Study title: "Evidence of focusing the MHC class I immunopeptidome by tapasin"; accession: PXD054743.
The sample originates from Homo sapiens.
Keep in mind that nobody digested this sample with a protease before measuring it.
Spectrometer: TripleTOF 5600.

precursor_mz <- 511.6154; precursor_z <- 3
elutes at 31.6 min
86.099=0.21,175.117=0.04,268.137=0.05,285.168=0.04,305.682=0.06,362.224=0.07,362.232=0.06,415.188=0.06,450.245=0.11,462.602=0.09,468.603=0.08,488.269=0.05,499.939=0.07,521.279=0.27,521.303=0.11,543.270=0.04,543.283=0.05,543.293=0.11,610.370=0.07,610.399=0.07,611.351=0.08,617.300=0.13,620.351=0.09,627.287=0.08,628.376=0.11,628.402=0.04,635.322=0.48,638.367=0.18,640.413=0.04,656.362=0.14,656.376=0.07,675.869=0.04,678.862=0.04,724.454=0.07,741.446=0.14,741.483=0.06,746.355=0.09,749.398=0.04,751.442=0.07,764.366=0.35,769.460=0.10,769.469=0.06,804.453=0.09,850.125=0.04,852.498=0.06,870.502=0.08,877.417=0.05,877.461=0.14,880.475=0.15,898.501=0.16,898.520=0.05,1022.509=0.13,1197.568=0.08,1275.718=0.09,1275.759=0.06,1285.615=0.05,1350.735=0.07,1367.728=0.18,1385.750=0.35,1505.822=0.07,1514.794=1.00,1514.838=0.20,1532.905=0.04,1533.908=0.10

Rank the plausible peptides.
{"EERKILENAQRF": 0.99}

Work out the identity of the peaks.
86.099: imm L/I; 285.168: internal QR; 415.188: b_3; 450.245: y_3; 521.279: y_4; 543.293: b_4; 628.376: a_5; 635.322: y_5; 638.367: b_5-H2O; 656.376: b_5; 675.869: b_11-NH3^2; 746.355: y_6-H2O; 751.442: b_6-H2O; 764.366: y_6; 769.460: b_6; 870.502: a_7; 877.461: y_7; 880.475: b_7-H2O; 898.501: b_7; 1350.735: b_11-NH3; 1367.728: b_11; 1385.750: y_11-H2O

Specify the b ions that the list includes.
b3, b4, b5, b6, b7 and b11.

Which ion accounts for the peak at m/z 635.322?
The peak at m/z 635.322 is y_5: the last 5 residues (NAQRF), charge 1+.

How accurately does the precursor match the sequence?
Taking 511.6108 as the calculated m/z, the error equals +8.9 ppm.

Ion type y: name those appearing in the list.
y3, y4, y5, y6 and y7.